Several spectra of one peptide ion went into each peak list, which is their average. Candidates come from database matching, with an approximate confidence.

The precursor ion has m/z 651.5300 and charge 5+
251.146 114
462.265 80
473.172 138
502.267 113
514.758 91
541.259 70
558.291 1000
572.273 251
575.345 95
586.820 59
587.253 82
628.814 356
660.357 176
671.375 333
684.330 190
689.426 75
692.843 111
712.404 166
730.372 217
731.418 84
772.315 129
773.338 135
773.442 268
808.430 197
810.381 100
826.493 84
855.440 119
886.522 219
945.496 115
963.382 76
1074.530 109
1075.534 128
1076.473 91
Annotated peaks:
558.291	y5
671.375	y6
808.430	y7
514.758	y9^2
572.273	y10^2
628.814	y11^2
692.843	y12^2
251.146	b2
502.267	b5
712.404	b7
855.440	b16^2
541.259	y5-17
684.330	y12-17^2
462.265	PPGPL internal
473.172	DGYH internal
575.345	PPGPLL internal
Sequence: LHPPGPLLLPHYSTADC[Carbamidomethyl]QIDGYHIPANTR
P(correct): 90%
Alternative assignments: none found
Elemental formula: C146H221N41O42S; Monoisotopic mass: 3252.6139 Da; Cleavages seen: 11 of 28

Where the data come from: Sample source (organism): Zea mays. Spectra were acquired by CID fragmentation.